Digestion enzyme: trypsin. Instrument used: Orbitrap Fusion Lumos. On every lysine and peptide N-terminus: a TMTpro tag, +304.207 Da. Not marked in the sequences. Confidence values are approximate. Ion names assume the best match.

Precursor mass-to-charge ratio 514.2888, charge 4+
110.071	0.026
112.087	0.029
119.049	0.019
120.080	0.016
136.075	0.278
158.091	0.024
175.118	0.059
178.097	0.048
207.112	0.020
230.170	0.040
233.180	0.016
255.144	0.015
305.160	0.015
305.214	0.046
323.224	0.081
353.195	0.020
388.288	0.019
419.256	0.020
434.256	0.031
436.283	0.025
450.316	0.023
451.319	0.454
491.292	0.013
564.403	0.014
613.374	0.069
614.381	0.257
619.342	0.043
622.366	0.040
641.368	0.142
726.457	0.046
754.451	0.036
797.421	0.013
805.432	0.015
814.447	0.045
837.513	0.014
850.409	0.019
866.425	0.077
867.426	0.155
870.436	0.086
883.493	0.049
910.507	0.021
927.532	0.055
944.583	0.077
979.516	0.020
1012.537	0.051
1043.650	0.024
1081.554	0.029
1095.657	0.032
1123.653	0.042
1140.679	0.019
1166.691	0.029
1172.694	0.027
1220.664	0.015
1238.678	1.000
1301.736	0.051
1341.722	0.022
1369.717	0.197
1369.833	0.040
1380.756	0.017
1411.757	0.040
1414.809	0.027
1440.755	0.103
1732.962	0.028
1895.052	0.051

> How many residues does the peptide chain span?
Number of residues: 12.

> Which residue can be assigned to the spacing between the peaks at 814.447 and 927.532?
The gap amounts to 113.085; the matching residue is leucine or isoleucine (L/I) at residue mass 113.084.

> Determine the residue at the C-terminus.
Lysine [K].

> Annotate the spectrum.
451.319,y1
614.381,y2
434.256,b1
814.447,b4
927.532,b5
1123.653,b7
1238.678,b8
1369.717,b9
1440.755,b10
1012.537,y6-H2O
797.421,b4-NH3
910.507,b5-NH3
1220.664,b8-H2O
1095.657,a7
1341.722,a9
110.071,imm H
112.087,imm R-NH3
136.075,imm Y
305.214,cleaved tag

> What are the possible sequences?
ESHRLPVDMAYK
Match probability: 99%

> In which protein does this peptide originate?
Desmoplakin (Dsp, E9Q557), residues 2394 to 2405.

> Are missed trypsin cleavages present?
No cut occurred after R4, so the count is 1.